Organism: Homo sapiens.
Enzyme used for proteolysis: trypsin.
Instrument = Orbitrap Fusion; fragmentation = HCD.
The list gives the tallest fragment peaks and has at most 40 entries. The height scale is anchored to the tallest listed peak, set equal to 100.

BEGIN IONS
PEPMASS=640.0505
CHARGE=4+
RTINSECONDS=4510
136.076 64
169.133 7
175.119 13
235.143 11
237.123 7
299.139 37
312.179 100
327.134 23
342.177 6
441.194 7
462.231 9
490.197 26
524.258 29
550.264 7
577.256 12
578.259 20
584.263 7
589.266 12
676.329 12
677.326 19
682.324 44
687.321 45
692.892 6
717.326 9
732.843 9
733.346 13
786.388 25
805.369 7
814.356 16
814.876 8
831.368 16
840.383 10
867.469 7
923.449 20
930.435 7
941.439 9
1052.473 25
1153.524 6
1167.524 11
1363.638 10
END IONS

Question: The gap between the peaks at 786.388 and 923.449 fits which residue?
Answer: The match is histidine (H): gap 137.061, residue mass 137.059.

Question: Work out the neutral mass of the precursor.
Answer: Neutral mass: 2556.173 Da; formula: (m/z − 1.00728) × 4.

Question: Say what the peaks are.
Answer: 175.119 y1, 312.179 y2, 524.258 y4, 687.321 y5, 786.388 y6, 923.449 y7, 462.231 y7^2, 1167.524 y9, 584.263 y9^2, 1363.638 y11, 682.324 y11^2, 732.843 y12^2, 327.134 b2, 490.197 b3, 589.266 b4, 717.326 b5, 831.368 b6, 930.435 b7, 805.369 y13-H2O^2, 299.139 a2, 342.177 internal VQN, 578.259 internal PVDEH, 677.326 internal PVDEHV, 136.076 immonium Y, 733.346 y12^2 13C

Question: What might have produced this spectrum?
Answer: YYYVQNVYTPVDEHVYPDHR (high)

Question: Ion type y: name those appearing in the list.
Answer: y1, y2, y4, y5, y6, y7, y9, y11 and y12.

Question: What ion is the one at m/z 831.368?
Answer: The peak at m/z 831.368 belongs to b6, i.e. the first 6 residues (YYYVQN), charge 1+.